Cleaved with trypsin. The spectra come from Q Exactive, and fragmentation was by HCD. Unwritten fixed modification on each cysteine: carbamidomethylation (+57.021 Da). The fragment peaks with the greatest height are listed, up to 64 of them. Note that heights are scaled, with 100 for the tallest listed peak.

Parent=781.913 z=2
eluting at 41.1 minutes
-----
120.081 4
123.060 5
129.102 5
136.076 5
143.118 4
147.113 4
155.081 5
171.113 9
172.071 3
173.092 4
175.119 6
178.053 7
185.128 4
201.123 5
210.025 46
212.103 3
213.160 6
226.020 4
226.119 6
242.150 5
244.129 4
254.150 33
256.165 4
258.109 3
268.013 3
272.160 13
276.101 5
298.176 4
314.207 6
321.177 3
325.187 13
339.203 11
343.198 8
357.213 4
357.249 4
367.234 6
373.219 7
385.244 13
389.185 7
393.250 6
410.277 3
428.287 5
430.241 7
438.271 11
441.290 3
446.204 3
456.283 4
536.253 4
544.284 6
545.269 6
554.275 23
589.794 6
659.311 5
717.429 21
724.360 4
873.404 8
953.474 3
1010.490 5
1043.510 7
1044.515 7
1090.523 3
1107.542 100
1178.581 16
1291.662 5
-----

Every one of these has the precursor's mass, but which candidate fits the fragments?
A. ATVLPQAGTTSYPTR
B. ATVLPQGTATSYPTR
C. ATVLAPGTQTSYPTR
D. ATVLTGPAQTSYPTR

Option C, ATVLAPGTQTSYPTR. Number of matched b and y ions: 10 for A, 10 for B, 14 for C and 9 for D.

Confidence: high
Peaks accounted for:
* 136.076 = Imm-Y
* 155.081 = b2-H2O
* 173.092 = b2
* 175.119 = y1
* 185.128 = internal-LA
* 201.123 = internal-TV
* 213.160 = internal-VL
* 226.119 = internal-APG
* 254.150 = b3-H2O
* 272.160 = b3
* 314.207 = internal-TVL
* 339.203 = internal-LAPG
* 357.249 = a4
* 367.234 = b4-H2O
* 373.219 = y3
* 385.244 = b4
* 428.287 = a5
* 438.271 = b5-H2O
* 456.283 = b5
* 545.269 = y10-H2O++
* 554.275 = y10++
* 589.794 = y11++
* 724.360 = y6
* 953.474 = y8
* 1010.490 = y9
* 1090.523 = y10-NH3
* 1107.542 = y10
* 1178.581 = y11
* 1291.662 = y12